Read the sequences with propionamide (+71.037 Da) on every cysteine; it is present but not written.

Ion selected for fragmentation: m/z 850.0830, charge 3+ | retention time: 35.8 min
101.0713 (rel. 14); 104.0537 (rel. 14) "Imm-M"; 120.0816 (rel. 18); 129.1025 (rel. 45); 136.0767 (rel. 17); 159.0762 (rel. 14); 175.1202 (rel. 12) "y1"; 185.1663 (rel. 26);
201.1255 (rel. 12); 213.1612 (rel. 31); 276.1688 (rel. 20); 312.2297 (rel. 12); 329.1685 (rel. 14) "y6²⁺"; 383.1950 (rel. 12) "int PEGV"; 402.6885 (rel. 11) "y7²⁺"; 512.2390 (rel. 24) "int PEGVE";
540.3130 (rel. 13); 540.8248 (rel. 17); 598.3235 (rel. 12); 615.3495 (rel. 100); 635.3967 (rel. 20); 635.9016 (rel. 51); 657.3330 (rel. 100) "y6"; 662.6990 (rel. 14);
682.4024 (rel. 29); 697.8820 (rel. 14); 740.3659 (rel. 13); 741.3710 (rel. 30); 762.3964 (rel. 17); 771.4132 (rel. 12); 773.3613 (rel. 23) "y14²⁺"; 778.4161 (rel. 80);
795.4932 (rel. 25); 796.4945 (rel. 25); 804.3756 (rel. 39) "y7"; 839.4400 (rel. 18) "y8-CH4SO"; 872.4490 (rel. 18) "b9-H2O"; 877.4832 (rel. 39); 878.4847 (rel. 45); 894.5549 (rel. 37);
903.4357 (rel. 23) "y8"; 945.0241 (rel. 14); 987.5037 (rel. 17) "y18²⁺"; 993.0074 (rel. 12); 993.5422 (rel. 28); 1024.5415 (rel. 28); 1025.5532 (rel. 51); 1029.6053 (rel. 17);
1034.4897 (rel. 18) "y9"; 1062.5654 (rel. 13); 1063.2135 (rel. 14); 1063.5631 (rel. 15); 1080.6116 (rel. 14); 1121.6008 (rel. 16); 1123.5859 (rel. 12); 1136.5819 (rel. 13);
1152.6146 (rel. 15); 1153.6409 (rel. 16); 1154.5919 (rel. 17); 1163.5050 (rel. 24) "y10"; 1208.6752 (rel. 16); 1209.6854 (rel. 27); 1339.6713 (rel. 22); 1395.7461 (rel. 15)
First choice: TTDVTGTITLPEGVEMVM(ox)PGDNVR (0.90)
Molecular formula: C106H178N28O40S2
Cleavages seen: 8 of 23
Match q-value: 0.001
Neutral mass: 2547.227 Da
Stretches of unproven order: T1-G6, T7-L10, P11-V14, P19-V23
Likely also present: VRGLGAQLVNAEGEQFVYPLETR (3+, m/z 849.45): y2 at 276.17; y5 at 615.35; b7 at 682.40; y6 at 778.42; b8 at 795.49; y7 at 877.48; b9 at 894.55; y9 at 1152.61; b12 at 1208.68

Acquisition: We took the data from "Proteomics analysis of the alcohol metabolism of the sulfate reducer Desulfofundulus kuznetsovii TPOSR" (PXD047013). Biological source: Desulfofundulus sp. TPOSR. The protein sample was treated with trypsin for digestion. How were the spectra acquired? On Orbitrap Exploris 480, using HCD.